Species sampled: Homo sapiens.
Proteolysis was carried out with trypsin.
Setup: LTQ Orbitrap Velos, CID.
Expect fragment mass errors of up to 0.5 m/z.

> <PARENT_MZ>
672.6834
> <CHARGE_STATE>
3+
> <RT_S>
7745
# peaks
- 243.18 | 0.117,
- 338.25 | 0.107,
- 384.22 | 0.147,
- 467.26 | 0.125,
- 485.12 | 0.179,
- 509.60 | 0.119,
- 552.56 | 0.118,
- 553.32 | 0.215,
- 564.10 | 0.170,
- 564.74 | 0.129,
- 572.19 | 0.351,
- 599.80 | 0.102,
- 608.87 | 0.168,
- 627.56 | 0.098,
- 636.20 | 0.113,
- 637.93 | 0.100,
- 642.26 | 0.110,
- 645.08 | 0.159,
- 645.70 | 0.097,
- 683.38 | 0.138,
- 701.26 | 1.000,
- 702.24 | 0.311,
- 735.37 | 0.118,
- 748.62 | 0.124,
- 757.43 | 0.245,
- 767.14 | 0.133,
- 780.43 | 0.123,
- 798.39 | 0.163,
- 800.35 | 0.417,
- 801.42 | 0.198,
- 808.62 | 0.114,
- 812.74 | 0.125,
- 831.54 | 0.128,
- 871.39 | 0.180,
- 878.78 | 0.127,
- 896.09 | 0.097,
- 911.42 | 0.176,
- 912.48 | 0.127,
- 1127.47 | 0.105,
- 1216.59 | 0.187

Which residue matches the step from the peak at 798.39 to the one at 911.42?
Gap: 113.03 | Match: leucine or isoleucine (L/I) | Residue mass: 113.08

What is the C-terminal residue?
Lysine (K).

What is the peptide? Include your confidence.
1) ELLELEALSM[Oxidation]AVESTGTAK[Label:13C(6)15N(2)] (very high)

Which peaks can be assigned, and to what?
701.26 -> y7 | 800.35 -> y8 | 572.19 -> y6 | 702.24 -> y7+i | 757.43 -> b14-18^2 or y15-18^2 | 553.32 -> y11^2 | 801.42 -> y8+i | 1216.59 -> b11 | 871.39 -> y9 | 485.12 -> y5 or b4 | 911.42 -> b8 | 608.87 -> b11^2 | 798.39 -> b7 | 384.22 -> y4 | 912.48 -> b8+i | 467.26 -> b4-18 or y5-18 | 780.43 -> b7-18 | 509.60 -> y10^2 | 636.20 -> y13-18^2 | 1127.47 -> b10-18 | 599.80 -> b11-18^2 | 896.09 -> b17^2 | 645.70 -> y13^2

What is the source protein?
Major vault protein (MVP, Q14764), residues 705 to 723.